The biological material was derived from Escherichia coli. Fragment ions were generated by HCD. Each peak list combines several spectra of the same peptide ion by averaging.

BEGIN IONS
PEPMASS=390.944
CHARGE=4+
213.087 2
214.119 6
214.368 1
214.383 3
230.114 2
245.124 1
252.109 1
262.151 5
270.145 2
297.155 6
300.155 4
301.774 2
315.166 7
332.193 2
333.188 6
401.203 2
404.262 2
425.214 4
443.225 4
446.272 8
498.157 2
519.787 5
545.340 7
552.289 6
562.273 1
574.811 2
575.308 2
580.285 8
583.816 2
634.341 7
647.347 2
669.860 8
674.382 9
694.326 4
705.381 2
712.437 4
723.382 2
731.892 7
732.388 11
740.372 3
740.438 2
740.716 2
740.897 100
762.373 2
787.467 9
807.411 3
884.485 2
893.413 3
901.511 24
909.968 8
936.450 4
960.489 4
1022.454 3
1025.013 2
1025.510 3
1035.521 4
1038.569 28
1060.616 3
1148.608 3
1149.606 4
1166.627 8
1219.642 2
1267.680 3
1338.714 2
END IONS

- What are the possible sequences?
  {"AAAT(+79.97)QHNLEVLASR": "very high, 99%"}

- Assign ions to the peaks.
  262.151 -> y2 | 333.188 -> y3 | 446.272 -> y4 | 545.340 -> y5 | 674.382 -> y6 | 787.467 -> y7 | 901.511 -> y8 | 1038.569 -> y9 | 519.787 -> y9^2 | 1166.627 -> y10 | 583.816 -> y10^2 | 214.119 -> b3 | 245.124 -> y2-NH3 | 884.485 -> y8-NH3 | 1148.608 -> y10-H2O | 1149.606 -> y10-NH3 | 574.811 -> y10-H2O^2 | 575.308 -> y10-NH3^2 | 297.155 -> b4-H3PO4 | 425.214 -> b5-H3PO4 | 562.273 -> b6-H3PO4

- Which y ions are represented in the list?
  y2, y3, y4, y5, y6, y7, y8, y9 and y10.

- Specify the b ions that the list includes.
  b3.